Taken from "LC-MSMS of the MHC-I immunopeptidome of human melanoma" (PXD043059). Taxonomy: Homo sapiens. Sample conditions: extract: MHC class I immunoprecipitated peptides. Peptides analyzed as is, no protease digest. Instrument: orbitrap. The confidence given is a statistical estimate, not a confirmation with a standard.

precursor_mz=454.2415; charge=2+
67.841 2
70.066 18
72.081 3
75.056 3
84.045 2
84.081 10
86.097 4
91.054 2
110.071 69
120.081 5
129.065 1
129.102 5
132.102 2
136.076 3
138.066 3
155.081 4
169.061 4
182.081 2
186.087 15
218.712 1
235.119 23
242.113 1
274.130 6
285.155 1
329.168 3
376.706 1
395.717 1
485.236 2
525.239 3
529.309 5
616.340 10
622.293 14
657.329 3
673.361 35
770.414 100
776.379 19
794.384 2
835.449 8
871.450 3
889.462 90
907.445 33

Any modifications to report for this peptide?
No, none.

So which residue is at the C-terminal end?
L/I, that is, leucine or isoleucine.

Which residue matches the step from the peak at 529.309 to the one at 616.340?
With a residue mass of 87.032, serine (S) matches the gap of 87.031.

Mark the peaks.
770.41 (y8), 110.07 (Imm-H), 673.36 (y7), 235.12 (b2), 776.38 (b8), 70.07 (Imm-P), 616.34 (y6), 274.13 (b3-H2O), 529.31 (y5), 86.10 (Imm-L/I), 155.08 (internal PG), 132.10 (y1), 242.11 (internal PGS), 376.71 (y8-H2O++)

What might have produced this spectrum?
HPGSPRGSL
Certainty: very high

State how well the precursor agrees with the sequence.
Theoretical m/z 454.2409; mass error +1.4 ppm.

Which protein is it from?
Proline-rich transmembrane protein 2 (PRRT2, Q7Z6L0), residues 235 to 243.